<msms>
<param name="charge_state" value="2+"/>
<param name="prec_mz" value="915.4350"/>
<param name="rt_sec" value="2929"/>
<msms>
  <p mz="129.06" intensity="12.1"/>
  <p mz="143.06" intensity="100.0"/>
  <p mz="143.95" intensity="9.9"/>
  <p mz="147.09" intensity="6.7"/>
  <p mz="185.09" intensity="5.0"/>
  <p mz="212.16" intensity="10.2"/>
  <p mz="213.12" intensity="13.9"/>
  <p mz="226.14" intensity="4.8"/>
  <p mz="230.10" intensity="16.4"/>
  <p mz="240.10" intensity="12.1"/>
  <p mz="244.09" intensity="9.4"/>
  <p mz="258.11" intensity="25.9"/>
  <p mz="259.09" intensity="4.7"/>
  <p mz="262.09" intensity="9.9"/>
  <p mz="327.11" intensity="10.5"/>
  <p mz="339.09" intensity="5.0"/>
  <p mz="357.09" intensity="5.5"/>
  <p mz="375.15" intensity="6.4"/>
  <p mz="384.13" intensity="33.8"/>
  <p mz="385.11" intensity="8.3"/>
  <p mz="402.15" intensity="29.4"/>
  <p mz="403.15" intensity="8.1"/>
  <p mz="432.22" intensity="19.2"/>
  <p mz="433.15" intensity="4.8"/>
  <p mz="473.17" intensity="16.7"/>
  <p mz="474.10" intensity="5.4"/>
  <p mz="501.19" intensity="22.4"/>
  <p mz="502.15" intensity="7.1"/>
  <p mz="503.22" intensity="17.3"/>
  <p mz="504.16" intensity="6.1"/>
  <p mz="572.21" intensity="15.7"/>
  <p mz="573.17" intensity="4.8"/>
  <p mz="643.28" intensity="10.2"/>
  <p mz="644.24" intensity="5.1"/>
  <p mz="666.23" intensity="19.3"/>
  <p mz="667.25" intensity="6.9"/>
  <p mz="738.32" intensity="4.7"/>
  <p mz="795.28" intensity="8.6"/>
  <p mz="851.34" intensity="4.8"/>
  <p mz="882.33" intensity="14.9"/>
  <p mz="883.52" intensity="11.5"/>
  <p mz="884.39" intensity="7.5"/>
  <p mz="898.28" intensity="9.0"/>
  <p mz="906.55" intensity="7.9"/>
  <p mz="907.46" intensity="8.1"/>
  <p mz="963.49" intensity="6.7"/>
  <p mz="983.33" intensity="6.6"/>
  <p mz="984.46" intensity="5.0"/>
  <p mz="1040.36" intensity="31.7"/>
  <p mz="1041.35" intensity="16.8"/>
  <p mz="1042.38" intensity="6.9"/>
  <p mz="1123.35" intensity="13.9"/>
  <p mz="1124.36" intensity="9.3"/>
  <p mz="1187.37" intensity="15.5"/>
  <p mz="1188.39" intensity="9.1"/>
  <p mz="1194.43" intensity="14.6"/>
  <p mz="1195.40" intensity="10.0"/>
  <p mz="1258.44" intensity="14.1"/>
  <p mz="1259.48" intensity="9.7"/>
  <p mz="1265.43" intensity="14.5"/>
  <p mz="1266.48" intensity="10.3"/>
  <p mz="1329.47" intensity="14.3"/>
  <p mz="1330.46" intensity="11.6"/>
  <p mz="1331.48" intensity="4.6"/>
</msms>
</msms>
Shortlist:
1) [Carbamidomethyl]-ISSGVAAM[Oxidation]GTSEYAGLDK, probability 75%
2) other, probability 25%
Measured neutral mass: 1828.855 Da
Matched peaks: y1-H2O (129.06); a1 (143.06); y1 (147.09); a2 (230.10); b2-H2O (240.10); y2-H2O (244.09); b2 (258.11); y2 (262.09); b3-H2O (327.11); y3-H2O (357.09); y3 (375.15); b4-H2O (384.13); b4-H2O iso1 (385.11); b4 (402.15); b4 iso1 (403.15); y4 (432.22); y4 iso1 (433.15); a5 (473.17); b5 (501.19); b5 iso1 (502.15); y5 (503.22); y5 iso1 (504.16); b6 (572.21); b6 iso1 (573.17); b7 (643.28); b7 iso1 (644.24); y6 (666.23); y6 iso1 (667.25); y7 (795.28); y8 (882.33); precursor-H2O^2+ (906.55); y9 (983.33); y9 iso1 (984.46); y10 (1040.36); y10 iso1 (1041.35); y11 (1187.37); y11 iso1 (1188.39); y12 (1258.44); y12 iso1 (1259.48); y13 (1329.47); y13 iso1 (1330.46)

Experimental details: The analysed material came from Exaiptasia diaphana. Sample details: material: host tissue fraction (symbionts removed). enzyme=trypsin. The spectra come from Orbitrap Fusion Lumos, and fragmentation was by HCD. Low-resolution MS/MS; allow 0.5 m/z on fragment masses.